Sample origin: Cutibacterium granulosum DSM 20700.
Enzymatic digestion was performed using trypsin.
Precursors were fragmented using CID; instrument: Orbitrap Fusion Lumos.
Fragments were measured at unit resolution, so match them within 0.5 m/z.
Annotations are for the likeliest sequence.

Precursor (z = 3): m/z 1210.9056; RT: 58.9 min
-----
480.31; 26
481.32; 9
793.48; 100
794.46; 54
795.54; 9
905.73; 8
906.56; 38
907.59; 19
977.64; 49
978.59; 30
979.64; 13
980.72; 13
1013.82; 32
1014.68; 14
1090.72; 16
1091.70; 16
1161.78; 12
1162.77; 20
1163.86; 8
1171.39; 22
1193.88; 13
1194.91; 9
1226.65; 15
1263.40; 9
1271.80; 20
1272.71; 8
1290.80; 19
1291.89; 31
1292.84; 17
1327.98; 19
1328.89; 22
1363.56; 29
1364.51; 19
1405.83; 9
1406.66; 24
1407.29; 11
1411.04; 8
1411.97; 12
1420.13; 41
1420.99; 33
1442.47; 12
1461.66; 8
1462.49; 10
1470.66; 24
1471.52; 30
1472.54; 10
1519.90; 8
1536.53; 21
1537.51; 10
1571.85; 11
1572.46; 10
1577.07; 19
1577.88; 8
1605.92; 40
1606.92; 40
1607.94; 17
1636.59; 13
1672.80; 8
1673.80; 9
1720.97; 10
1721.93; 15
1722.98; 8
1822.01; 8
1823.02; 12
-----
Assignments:
ion	m/z
y(7)	793.48
y(7) iso1	794.46
y(9)	977.64
b(27)^2	1420.13
y(15)	1605.92
y(15) iso1	1606.92
y(8)	906.56
b(19)^2	1013.82
y(24)^2	1291.89
y(9) iso1	978.59
b(26)^2	1363.56
y(4)	480.31
y(26)^2	1406.66
y(28)^2	1470.66
b(22)^2	1171.39
y(12)	1290.80
b(25)^2	1327.98
y(8) iso1	907.59
y(10)	1090.72
b(23)-H2O^2 or b(12)-NH3	1226.65
y(11)	1161.78
y(16)	1720.97
y(4) iso1	481.32
y(23)^2	1263.40
b(16) iso1	1673.80
y(13)	1405.83
b(17)^2	905.73
y(17)	1822.01
b(16)	1672.80
Candidate sequences:
#1 TC(cam)VEAMGATQGHTQSLHTN(deam)SLDEAIALPTDFSAR (confidence 80%)